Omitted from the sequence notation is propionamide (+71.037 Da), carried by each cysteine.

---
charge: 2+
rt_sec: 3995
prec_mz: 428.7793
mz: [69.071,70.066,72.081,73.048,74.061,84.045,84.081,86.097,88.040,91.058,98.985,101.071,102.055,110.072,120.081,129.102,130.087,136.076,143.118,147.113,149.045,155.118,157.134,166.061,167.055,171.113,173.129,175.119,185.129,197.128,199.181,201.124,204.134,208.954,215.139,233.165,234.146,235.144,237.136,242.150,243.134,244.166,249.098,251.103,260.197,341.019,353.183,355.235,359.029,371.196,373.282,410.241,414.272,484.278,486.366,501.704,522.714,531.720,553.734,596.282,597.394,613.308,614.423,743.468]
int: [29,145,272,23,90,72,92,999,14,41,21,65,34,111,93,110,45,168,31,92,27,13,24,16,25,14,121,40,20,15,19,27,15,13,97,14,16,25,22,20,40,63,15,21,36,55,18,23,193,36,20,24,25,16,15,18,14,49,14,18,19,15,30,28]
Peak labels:
147.113 y1+
260.197 y2+
373.282 y3+
486.366 y4+
614.423 y5+
743.468 y6+
243.134 b2+
371.196 b3+
484.278 b4+
129.102 y1-H2O+
130.087 y1-NH3+
597.394 y5-NH3+
353.183 b3-H2O+
215.139 a2+
355.235 QLL internal
84.045 imm. E-H2O
84.081 imm. K-NH3
86.097 imm. L/I
101.071 imm. Q
102.055 imm. E
What it could be:
1. LEQLLIK - 98%
Mods: none; Molecular formula: C40H73N9O11; Calculated mass: 855.5430 Da; Precursor error: +1.3 ppm; Order not fixed by the main ion series: none

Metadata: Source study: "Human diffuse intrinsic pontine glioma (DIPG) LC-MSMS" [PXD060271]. The sample originates from Homo sapiens. The digesting enzyme was trypsin. Fragment spectra were generated by HCD and measured on Q Exactive HF.